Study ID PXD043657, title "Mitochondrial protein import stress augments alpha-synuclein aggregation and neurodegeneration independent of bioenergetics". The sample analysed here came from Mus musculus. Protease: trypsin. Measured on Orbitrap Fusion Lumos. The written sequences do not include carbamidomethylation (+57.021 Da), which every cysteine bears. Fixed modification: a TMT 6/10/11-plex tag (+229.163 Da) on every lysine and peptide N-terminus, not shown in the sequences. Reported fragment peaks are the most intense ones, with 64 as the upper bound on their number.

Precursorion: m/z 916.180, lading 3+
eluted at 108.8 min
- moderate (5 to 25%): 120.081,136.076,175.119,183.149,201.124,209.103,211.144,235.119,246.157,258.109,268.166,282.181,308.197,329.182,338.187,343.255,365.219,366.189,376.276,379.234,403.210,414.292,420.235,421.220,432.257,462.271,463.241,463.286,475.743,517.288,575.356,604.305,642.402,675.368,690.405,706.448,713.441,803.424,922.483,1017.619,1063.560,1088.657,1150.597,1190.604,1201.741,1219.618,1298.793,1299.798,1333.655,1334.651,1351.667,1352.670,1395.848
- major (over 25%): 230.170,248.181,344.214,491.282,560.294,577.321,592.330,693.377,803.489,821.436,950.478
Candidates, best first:
1) NFTTQELSSNPPLATILIPPHAR 99%
Formula: C121[13C]4H201N32[15N]O36
Monoisotopic mass: 2745.5017 Da
Share of listed intensity explained: 77%
Cleavages seen: 18 of 22
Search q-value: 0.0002
Organism: Mus musculus
Measured neutral mass: 2745.518 Da
Peptide ends: one end was not made by the enzyme
Residues whose order the peaks leave open: S9-N10, T15-I16, P19-H21
Peak annotations: imm(F) (120.081), y1 (175.119), internal PL-CO (183.149), internal LS (201.124), internal HA (209.103), internal PL (211.144), cleaved tag (230.170), internal PH (235.119), y2 (246.157), internal QE (258.109), internal PLA (282.181), internal PPL (308.197), b1 (344.214), y3-NH3 (366.189), internal PPLA (379.234), internal PPHA (403.210), y4-NH3 (463.241), a2 (463.286), b2 (491.282), y5-NH3 (560.294), y5 (577.321), b3 (592.330), b4-H2O (675.368), y6 (690.405), b4 (693.377), b5-H2O (803.424), y7 (803.489), b5 (821.436), a6 (922.483), b6 (950.478), y9 (1017.619), b7 (1063.560), y10 (1088.657), b8 (1150.597), y11 (1201.741), b9-H2O (1219.618), y12 (1298.793), y12 iso1 (1299.798), b10-H2O (1333.655), b10-NH3 (1334.651), b10 (1351.667), b10 iso1 (1352.670), y13 (1395.848)